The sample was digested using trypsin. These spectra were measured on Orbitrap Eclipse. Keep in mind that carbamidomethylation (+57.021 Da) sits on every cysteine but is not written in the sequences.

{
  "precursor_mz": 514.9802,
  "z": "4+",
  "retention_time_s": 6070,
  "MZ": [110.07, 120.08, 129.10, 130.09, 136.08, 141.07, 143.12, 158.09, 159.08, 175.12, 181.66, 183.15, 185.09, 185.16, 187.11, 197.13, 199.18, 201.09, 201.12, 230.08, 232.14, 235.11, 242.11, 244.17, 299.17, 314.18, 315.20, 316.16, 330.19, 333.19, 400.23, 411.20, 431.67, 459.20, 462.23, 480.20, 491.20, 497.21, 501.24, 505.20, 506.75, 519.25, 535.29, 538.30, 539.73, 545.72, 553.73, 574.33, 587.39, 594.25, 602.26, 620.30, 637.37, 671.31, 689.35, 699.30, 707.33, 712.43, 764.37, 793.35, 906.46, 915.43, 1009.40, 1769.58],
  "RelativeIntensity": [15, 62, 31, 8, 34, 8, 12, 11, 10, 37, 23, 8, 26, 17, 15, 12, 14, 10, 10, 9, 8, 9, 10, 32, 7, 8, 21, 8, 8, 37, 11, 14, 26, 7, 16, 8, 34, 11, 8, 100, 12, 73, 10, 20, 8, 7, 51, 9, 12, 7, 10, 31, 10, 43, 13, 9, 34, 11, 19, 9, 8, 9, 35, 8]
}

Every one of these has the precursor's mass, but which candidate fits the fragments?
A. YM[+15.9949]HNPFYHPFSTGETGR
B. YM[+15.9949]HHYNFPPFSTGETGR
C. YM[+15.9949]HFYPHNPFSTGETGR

Answer: B (YM[+15.9949]HHYNFPPFSTGETGR). Looking at matched b and y ions, we get 9 for A, 12 for B and 9 for C.

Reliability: 0.99
Fragment annotation:
m/z 505.20: b7^2+
m/z 519.25: y5
m/z 120.08: immonium F
m/z 553.73: b8^2+
m/z 175.12: y1
m/z 333.19: y3
m/z 1009.40: b7
m/z 707.33: y7
m/z 136.08: immonium Y
m/z 620.30: y6
m/z 431.67: b6^2+
m/z 462.23: y4
m/z 110.07: immonium H
m/z 158.09: y1-NH3
m/z 602.26: b9^2+
m/z 159.08: TG internal
m/z 235.11: FS internal
m/z 501.24: y5-H2O
m/z 316.16: y3-NH3
m/z 232.14: y2
m/z 141.07: TG-H2O internal